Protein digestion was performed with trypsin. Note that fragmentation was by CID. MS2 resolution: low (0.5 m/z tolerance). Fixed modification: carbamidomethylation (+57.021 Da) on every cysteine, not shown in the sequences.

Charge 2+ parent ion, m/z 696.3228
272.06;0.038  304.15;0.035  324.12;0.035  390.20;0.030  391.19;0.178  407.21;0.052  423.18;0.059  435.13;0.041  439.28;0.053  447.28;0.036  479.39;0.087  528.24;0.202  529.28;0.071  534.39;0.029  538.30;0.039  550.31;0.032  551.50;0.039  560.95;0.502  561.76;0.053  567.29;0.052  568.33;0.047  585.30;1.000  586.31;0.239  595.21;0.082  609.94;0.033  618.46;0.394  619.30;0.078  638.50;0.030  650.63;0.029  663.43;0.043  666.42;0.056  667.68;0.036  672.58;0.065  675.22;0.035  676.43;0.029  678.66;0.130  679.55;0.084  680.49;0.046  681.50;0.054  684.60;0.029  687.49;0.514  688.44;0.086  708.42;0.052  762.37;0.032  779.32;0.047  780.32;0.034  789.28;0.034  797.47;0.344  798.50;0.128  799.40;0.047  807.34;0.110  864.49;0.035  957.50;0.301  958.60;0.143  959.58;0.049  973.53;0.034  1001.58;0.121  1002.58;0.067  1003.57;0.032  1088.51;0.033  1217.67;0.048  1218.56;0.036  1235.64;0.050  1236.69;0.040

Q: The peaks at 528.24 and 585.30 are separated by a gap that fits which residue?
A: The residue mass of glycine (G) is 57.02, which matches the gap of 57.06.

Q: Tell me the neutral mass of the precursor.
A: It comes to 1390.631 Da, via (m/z − 1.00728) × 2.

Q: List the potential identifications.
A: GVDYCVIGHSER - 99%

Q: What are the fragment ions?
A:
m/z 272.06: b3
m/z 304.15: y2
m/z 391.19: y3
m/z 407.21: a4
m/z 435.13: b4
m/z 479.39: y8²⁺
m/z 528.24: y4
m/z 529.28: y4 isotope
m/z 560.95: y9²⁺
m/z 585.30: y5
m/z 586.31: y5 isotope
m/z 595.21: b5
m/z 618.46: y10²⁺
m/z 687.49: parent-H2O²⁺
m/z 789.28: b7-H2O
m/z 797.47: y7
m/z 798.50: y7 isotope
m/z 807.34: b7
m/z 864.49: b8
m/z 957.50: y8
m/z 958.60: y8 isotope
m/z 1001.58: b9
m/z 1002.58: b9 isotope
m/z 1088.51: b10
m/z 1235.64: y10
m/z 1236.69: y10 isotope

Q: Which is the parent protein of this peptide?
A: Triosephosphate isomerase (tpiA, P27876), residues 87 to 98.